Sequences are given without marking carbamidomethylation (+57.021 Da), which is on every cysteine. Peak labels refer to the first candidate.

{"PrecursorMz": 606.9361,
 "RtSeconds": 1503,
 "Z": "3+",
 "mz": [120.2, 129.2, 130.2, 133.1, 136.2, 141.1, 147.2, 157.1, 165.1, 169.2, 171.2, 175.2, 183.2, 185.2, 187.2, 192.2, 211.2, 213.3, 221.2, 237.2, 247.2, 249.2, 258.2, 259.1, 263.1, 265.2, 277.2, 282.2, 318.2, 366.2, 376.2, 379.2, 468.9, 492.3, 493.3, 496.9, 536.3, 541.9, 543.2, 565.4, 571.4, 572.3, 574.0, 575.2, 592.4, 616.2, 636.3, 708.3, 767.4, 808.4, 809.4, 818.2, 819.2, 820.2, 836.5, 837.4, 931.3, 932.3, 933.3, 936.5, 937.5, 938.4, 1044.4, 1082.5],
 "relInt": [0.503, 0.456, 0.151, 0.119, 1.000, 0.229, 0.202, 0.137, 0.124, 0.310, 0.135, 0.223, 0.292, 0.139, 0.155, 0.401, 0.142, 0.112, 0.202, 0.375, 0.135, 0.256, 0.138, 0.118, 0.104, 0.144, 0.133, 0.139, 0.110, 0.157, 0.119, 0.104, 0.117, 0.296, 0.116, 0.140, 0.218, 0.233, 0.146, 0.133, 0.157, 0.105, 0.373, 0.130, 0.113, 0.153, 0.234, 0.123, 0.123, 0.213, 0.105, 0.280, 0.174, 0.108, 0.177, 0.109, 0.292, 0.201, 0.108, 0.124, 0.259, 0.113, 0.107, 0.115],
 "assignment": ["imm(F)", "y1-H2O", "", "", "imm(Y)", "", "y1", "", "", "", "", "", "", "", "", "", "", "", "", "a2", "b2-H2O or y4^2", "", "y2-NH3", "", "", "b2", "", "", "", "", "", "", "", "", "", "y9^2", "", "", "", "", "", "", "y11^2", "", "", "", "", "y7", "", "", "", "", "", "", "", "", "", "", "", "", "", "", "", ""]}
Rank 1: YTFCTPGHM[Oxidation]GGTAFQK, probability 99%
Modifications: oxidation on M9
Share of listed intensity explained: 29%
Bonds covered: 5 of 15
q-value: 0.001
Species: Escherichia coli
Neutral mass: 1817.786 Da
Order taken from the database: Y1-T2, F3-T5, P6-G7, H8-M9, G10-Q15

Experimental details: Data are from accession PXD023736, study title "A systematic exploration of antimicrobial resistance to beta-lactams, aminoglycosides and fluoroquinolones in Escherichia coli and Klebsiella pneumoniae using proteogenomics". Sample: Escherichia coli. Overnight Mueller-Hinton II broth cultures pelleted; lysis in deoxycholate buffer with heat and sonication, reduction, alkylation, acetone precipitation, trypsin digestion; nano-LC C18 90-min gradient, Orbitrap Fusion Lumos DDA, HCD with ion trap MS/MS. The enzyme used for digestion was trypsin. Mass spectrometer Orbitrap Fusion Lumos, fragmentation HCD. The fragment scans are low resolution (about ±0.5 m/z).